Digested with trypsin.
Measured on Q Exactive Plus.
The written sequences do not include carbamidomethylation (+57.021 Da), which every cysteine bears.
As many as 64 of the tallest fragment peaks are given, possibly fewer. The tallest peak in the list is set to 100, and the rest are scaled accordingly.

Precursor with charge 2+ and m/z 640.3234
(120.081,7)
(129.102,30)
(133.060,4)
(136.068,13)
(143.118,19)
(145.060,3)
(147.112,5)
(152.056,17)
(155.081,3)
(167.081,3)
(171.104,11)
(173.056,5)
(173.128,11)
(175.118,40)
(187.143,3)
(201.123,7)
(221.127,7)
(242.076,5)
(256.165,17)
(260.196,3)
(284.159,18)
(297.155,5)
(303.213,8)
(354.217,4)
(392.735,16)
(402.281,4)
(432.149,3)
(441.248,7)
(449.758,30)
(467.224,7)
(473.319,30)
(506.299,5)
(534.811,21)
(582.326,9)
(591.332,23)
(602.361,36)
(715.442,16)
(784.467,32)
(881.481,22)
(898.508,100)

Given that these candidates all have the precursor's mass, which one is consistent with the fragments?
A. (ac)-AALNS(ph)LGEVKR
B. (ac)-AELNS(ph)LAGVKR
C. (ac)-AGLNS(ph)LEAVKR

C, namely (ac)-AGLNS(ph)LEAVKR. Ion types: b and y; matched: 3 for A, 3 for B and 7 for C.

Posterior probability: 0.99
Identified fragments:
y1	175.12
a3	256.17
b3	284.16
y2	303.21
y7-H3PO4++	392.74
y3	402.28
y8-H3PO4++	449.76
b5-H3PO4	467.22
y4	473.32
y9-H3PO4++	506.30
y10-H3PO4++	534.81
precursor-H3PO4++	591.33
y5	602.36
y6	715.44
y7-H3PO4	784.47
y8-H3PO4	898.51